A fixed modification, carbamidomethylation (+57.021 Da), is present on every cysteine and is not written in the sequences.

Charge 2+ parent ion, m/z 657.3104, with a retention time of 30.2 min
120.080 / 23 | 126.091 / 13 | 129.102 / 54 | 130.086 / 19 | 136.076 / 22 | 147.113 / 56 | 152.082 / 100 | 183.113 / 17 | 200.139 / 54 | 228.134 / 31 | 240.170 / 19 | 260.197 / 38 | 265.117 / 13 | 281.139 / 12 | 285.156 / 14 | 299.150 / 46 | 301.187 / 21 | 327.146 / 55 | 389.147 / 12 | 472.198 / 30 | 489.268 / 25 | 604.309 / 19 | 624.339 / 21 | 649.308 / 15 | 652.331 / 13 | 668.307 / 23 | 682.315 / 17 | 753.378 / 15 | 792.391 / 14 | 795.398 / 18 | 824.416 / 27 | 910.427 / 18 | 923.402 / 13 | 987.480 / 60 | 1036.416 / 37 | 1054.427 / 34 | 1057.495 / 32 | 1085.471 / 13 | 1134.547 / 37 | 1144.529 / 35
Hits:
1) [Acetyl]-HFYATYGGDIK, probable
Mods: acetylation on the N-terminus
Monoisotopic mass: 1312.6088 Da
Mass error: -1.9 ppm
Share of listed intensity explained: 62%
Bond coverage: 8 of 10
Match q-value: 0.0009
Protein: Glu/Leu/Phe/Val dehydrogenase, C terminal (Fjoh_0457, A5FMS4)
Marked peaks: a1 152.082; y9 987.480; y1 147.113; b2 327.146; y1-H2O 129.102; a2 299.150; y2 260.197; y10 1134.547; b9-H2O 1036.416; b9 1054.427; b3-H2O 472.198; y8 824.416; y5 489.268; F immonium 120.080; Y immonium 136.076; y1-NH3 130.086; y7 753.378; int TY 265.117; y6 652.331

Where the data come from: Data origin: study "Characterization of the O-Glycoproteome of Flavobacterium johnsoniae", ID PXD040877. Sample origin: Flavobacterium johnsoniae UW101. Sample conditions: strain: UW101; extract: SDS-PAGE gel bands, trypsin digest. Proteins were subjected to digestion with trypsin. The instrument used was Orbitrap Fusion Lumos.